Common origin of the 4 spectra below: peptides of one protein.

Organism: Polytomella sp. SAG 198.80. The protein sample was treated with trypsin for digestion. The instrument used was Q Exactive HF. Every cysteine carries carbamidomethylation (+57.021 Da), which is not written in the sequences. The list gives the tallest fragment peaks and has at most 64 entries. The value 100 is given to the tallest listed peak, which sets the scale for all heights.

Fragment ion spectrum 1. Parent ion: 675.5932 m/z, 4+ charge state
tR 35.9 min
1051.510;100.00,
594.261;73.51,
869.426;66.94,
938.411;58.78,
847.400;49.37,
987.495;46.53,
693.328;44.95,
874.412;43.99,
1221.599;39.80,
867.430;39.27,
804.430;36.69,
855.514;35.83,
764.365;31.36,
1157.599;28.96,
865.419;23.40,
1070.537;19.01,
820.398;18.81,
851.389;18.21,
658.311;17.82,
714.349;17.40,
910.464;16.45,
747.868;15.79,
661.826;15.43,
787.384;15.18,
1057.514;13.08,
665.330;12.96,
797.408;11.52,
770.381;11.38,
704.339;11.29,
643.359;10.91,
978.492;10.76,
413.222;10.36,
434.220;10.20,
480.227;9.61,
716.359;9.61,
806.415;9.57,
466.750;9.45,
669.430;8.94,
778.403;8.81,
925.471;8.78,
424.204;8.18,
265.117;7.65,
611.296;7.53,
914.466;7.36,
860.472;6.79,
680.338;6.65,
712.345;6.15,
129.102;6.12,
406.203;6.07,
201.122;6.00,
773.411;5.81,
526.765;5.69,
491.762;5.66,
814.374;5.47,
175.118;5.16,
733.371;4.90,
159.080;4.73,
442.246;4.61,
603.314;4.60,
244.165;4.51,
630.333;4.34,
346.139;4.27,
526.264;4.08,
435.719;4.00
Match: HVDAGNVATLQVATTGILSM[Oxidation]QYTHR
Confidence in the match: 99%
Peak assignments:
1051.510;100.00 (y8),
594.261;73.51 (b6),
869.426;66.94 (n/a),
938.411;58.78 (y7),
847.400;49.37 (b9-18),
987.495;46.53 (y8-64),
693.328;44.95 (b7),
874.412;43.99 (y7-64),
1221.599;39.80 (y10),
867.430;39.27 (n/a),
804.430;36.69 (n/a),
855.514;35.83 (n/a),
764.365;31.36 (b8),
1157.599;28.96 (y10-64),
865.419;23.40 (b9),
1070.537;19.01 (n/a),
820.398;18.81 (n/a),
851.389;18.21 (y6),
658.311;17.82 (n/a),
714.349;17.40 (n/a),
910.464;16.45 (n/a),
747.868;15.79 (y13^2),
661.826;15.43 (y11^2),
787.384;15.18 (y6-64),
1057.514;13.08 (n/a),
665.330;12.96 (a7),
797.408;11.52 (y14^2),
770.381;11.38 (n/a),
704.339;11.29 (y5),
643.359;10.91 (n/a),
978.492;10.76 (b10),
413.222;10.36 (y3),
434.220;10.20 (n/a),
480.227;9.61 (b5),
716.359;9.61 (n/a),
806.415;9.57 (n/a),
466.750;9.45 (n/a),
669.430;8.94 (n/a),
778.403;8.81 (n/a),
925.471;8.78 (n/a),
424.204;8.18 (b9-18^2),
265.117;7.65 (internal YT),
611.296;7.53 (y10^2),
914.466;7.36 (n/a),
860.472;6.79 (n/a),
680.338;6.65 (n/a),
712.345;6.15 (y12^2),
129.102;6.12 (n/a),
406.203;6.07 (n/a),
201.122;6.00 (internal LS),
773.411;5.81 (n/a),
526.765;5.69 (n/a),
491.762;5.66 (n/a),
814.374;5.47 (n/a),
175.118;5.16 (y1),
733.371;4.90 (n/a),
159.080;4.73 (n/a),
442.246;4.61 (n/a),
603.314;4.60 (b12^2),
244.165;4.51 (n/a),
630.333;4.34 (b13-17^2),
346.139;4.27 (n/a),
526.264;4.08 (y8^2),
435.719;4.00 (n/a)

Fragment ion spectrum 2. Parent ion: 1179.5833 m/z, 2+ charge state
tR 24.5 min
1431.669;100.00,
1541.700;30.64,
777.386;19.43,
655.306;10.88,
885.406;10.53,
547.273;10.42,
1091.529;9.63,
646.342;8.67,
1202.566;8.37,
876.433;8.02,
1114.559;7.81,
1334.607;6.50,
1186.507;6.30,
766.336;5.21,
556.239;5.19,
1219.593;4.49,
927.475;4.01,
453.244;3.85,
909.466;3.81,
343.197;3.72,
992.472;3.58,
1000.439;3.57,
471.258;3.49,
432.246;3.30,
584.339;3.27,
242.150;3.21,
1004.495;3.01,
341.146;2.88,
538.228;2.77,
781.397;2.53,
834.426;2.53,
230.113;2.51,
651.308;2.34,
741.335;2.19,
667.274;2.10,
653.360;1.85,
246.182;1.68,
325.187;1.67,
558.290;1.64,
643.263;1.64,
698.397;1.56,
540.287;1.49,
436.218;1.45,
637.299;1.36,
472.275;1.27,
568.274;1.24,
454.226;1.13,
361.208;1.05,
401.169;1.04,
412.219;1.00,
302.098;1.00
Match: LQTQLSQQPDQSQVMVDADVK
Confidence in the match: 99%
Peak assignments:
1431.669;100.00 (y13),
1541.700;30.64 (y14-18),
777.386;19.43 (y7),
655.306;10.88 (internal PDQSQV),
885.406;10.53 (n/a),
547.273;10.42 (y5),
1091.529;9.63 (y10),
646.342;8.67 (y6),
1202.566;8.37 (y11-17),
876.433;8.02 (y8),
1114.559;7.81 (n/a),
1334.607;6.50 (y12),
1186.507;6.30 (n/a),
766.336;5.21 (n/a),
556.239;5.19 (internal PDQSQ),
1219.593;4.49 (y11),
927.475;4.01 (b8),
453.244;3.85 (b4-18),
909.466;3.81 (b8-18),
343.197;3.72 (b3),
992.472;3.58 (n/a),
1000.439;3.57 (n/a),
471.258;3.49 (b4),
432.246;3.30 (y4),
584.339;3.27 (b5),
242.150;3.21 (b2),
1004.495;3.01 (y9),
341.146;2.88 (internal QPD),
538.228;2.77 (n/a),
781.397;2.53 (n/a),
834.426;2.53 (n/a),
230.113;2.51 (internal QT),
651.308;2.34 (n/a),
741.335;2.19 (n/a),
667.274;2.10 (n/a),
653.360;1.85 (b6-18),
246.182;1.68 (y2),
325.187;1.67 (b3-18),
558.290;1.64 (n/a),
643.263;1.64 (n/a),
698.397;1.56 (n/a),
540.287;1.49 (n/a),
436.218;1.45 (n/a),
637.299;1.36 (n/a),
472.275;1.27 (n/a),
568.274;1.24 (n/a),
454.226;1.13 (b4-17),
361.208;1.05 (y3),
401.169;1.04 (internal VDAD),
412.219;1.00 (n/a),
302.098;1.00 (internal DAD)

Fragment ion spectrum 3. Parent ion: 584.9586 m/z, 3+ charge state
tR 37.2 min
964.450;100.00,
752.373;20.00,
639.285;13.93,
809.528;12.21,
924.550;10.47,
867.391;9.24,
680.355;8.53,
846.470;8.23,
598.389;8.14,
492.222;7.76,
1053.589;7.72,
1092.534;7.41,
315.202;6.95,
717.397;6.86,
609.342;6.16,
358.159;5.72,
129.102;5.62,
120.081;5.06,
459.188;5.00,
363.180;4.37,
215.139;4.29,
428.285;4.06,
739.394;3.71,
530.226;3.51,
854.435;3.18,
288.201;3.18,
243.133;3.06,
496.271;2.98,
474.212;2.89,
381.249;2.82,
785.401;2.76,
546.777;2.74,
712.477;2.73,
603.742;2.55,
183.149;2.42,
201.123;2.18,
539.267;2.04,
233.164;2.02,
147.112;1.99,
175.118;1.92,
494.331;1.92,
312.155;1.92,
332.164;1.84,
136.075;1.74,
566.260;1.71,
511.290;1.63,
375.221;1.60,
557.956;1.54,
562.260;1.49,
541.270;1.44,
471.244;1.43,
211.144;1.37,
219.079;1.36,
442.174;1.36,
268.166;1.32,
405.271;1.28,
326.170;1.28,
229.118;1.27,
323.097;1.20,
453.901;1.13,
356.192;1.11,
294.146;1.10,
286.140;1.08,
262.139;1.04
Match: ESIM[Oxidation]ALKPDLFEGMR
Confidence in the match: 99%
Peak assignments:
964.450;100.00 (y8),
752.373;20.00 (y6),
639.285;13.93 (y5),
809.528;12.21 (n/a),
924.550;10.47 (n/a),
867.391;9.24 (y7),
680.355;8.53 (n/a),
846.470;8.23 (n/a),
598.389;8.14 (n/a),
492.222;7.76 (y4),
1053.589;7.72 (n/a),
1092.534;7.41 (n/a),
315.202;6.95 (n/a),
717.397;6.86 (n/a),
609.342;6.16 (n/a),
358.159;5.72 (n/a),
129.102;5.62 (n/a),
120.081;5.06 (immonium F),
459.188;5.00 (b4-18),
363.180;4.37 (y3),
215.139;4.29 (n/a),
428.285;4.06 (n/a),
739.394;3.71 (n/a),
530.226;3.51 (b5-18),
854.435;3.18 (n/a),
288.201;3.18 (n/a),
243.133;3.06 (n/a),
496.271;2.98 (n/a),
474.212;2.89 (y4-18),
381.249;2.82 (n/a),
785.401;2.76 (n/a),
546.777;2.74 (y9^2),
712.477;2.73 (n/a),
603.742;2.55 (n/a),
183.149;2.42 (n/a),
201.123;2.18 (internal SI),
539.267;2.04 (n/a),
233.164;2.02 (n/a),
147.112;1.99 (n/a),
175.118;1.92 (y1),
494.331;1.92 (n/a),
312.155;1.92 (b3-18),
332.164;1.84 (internal IM[Oxidation]A),
136.075;1.74 (n/a),
566.260;1.71 (n/a),
511.290;1.63 (n/a),
375.221;1.60 (n/a),
557.956;1.54 (n/a),
562.260;1.49 (n/a),
541.270;1.44 (n/a),
471.244;1.43 (n/a),
211.144;1.37 (n/a),
219.079;1.36 (internal M[Oxidation]A),
442.174;1.36 (n/a),
268.166;1.32 (n/a),
405.271;1.28 (n/a),
326.170;1.28 (internal PDL),
229.118;1.27 (internal DL),
323.097;1.20 (n/a),
453.901;1.13 (n/a),
356.192;1.11 (n/a),
294.146;1.10 (n/a),
286.140;1.08 (n/a),
262.139;1.04 (n/a)

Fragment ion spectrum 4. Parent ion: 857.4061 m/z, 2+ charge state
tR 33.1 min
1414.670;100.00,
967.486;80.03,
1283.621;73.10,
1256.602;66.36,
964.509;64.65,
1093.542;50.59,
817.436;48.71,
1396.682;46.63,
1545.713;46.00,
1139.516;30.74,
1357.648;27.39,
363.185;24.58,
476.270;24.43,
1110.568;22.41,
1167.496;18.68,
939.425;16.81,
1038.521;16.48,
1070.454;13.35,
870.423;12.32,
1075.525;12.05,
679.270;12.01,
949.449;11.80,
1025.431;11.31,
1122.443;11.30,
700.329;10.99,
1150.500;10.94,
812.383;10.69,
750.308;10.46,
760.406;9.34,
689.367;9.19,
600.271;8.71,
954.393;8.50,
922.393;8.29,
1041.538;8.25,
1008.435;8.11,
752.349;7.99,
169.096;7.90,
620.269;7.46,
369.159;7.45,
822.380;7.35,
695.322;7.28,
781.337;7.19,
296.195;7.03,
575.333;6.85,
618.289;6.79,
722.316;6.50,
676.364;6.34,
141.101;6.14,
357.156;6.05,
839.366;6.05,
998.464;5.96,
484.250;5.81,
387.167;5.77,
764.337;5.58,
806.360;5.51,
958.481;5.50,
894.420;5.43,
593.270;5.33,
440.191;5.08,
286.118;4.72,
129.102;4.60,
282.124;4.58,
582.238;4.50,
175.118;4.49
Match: APMGTYEFGANVISEK
Confidence in the match: 99%
Peak assignments:
1414.670;100.00 (y13),
967.486;80.03 (n/a),
1283.621;73.10 (n/a),
1256.602;66.36 (y11),
964.509;64.65 (y9),
1093.542;50.59 (y10),
817.436;48.71 (y8),
1396.682;46.63 (n/a),
1545.713;46.00 (y14),
1139.516;30.74 (n/a),
1357.648;27.39 (y12),
363.185;24.58 (y3),
476.270;24.43 (y4),
1110.568;22.41 (n/a),
1167.496;18.68 (n/a),
939.425;16.81 (n/a),
1038.521;16.48 (n/a),
1070.454;13.35 (n/a),
870.423;12.32 (n/a),
1075.525;12.05 (y10-18),
679.270;12.01 (internal PMGTYE),
949.449;11.80 (n/a),
1025.431;11.31 (b10),
1122.443;11.30 (b11-17),
700.329;10.99 (n/a),
1150.500;10.94 (n/a),
812.383;10.69 (n/a),
750.308;10.46 (b7),
760.406;9.34 (y7),
689.367;9.19 (n/a),
600.271;8.71 (n/a),
954.393;8.50 (b9),
922.393;8.29 (n/a),
1041.538;8.25 (n/a),
1008.435;8.11 (n/a),
752.349;7.99 (n/a),
169.096;7.90 (b2),
620.269;7.46 (n/a),
369.159;7.45 (n/a),
822.380;7.35 (n/a),
695.322;7.28 (n/a),
781.337;7.19 (n/a),
296.195;7.03 (n/a),
575.333;6.85 (y5),
618.289;6.79 (n/a),
722.316;6.50 (a7),
676.364;6.34 (n/a),
141.101;6.14 (a2),
357.156;6.05 (b4),
839.366;6.05 (n/a),
998.464;5.96 (n/a),
484.250;5.81 (n/a),
387.167;5.77 (internal PMGT),
764.337;5.58 (n/a),
806.360;5.51 (n/a),
958.481;5.50 (n/a),
894.420;5.43 (n/a),
593.270;5.33 (n/a),
440.191;5.08 (b5-18),
286.118;4.72 (internal PMG),
129.102;4.60 (y1-18),
282.124;4.58 (b3-18),
582.238;4.50 (n/a),
175.118;4.49 (n/a)

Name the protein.
Mitochondrial import receptor subunit TOM40 (PPAR00522_LOCUS12529, A0A7S0V429, Polytomella parva).

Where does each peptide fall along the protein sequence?
ESIMALKPDLFEGMR (50-64), APMGTYEFGANVISEK (98-113), LQTQLSQQPDQSQVMVDADVK (142-162), HVDAGNVATLQVATTGILSMQYTHR (213-237).

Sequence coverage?
covered=77; length=319 residues; coverage=24%